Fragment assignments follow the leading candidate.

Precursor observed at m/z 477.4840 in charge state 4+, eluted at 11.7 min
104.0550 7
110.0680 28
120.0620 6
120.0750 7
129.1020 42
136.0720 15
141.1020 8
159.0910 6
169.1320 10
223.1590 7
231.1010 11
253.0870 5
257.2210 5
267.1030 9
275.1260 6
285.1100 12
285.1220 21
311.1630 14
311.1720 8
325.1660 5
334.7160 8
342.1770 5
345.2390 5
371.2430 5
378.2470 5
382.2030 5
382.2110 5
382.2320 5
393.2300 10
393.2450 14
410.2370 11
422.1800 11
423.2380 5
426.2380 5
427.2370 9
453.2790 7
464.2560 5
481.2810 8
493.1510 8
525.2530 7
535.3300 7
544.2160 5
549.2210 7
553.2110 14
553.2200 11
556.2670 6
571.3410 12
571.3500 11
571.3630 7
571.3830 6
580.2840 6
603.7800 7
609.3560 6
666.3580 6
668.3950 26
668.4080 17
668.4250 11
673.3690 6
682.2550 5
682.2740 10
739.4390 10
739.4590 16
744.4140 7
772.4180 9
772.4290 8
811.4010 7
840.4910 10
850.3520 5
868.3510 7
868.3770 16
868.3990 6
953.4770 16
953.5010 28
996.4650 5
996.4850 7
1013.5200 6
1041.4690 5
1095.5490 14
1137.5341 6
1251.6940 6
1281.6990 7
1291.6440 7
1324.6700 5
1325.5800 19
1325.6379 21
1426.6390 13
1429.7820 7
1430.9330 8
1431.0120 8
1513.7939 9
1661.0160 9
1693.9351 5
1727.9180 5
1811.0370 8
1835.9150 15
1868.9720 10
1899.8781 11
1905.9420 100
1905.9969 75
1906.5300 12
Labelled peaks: y2 +HE 285.1220, y3 +H 422.1800, y4 +M 553.2200, y5 +E 682.2550, y7 +SV 868.3510, y8 +K 996.4650, y9 +V 1095.5490, y11 +TE 1325.6379, y12 +T 1426.6390, y15+++ +VNV 580.2840, y16 +P 1835.9150, b4 382.2110, b5 +V 481.2810, y2-H2O 267.1030, y7-H2O 850.3520, y10-H2O++ 603.7800, y14-H2O++ 811.4010, b5-NH3 464.2560, b7-NH3 666.3580, a2 141.1020, a5 453.2790, imm(M) 104.0550
Top candidate: APVNVTTEVKSVEMHHE (very strong)
Theoretical neutral mass: 1905.9255 Da | Mass error: -9.7 ppm | Bonds covered: 12 of 16 | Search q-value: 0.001 | Observed mass: 1905.907 Da

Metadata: Sample organism: Homo sapiens. Recorded for this sample: run type: fraction series; strain: IHW09060; material: HLA-homozygous B lymphoblastoid cells; medium: RPMI with 15% fetal bovine serum and sodium pyruvate; extract: HLA-DQ-bound peptides (SPVL3 antibody affinity eluate); fraction: RP-HPLC fraction 20. Proteolytic digestion was not part of the sample preparation. The mass spectrometer was TripleTOF 5600.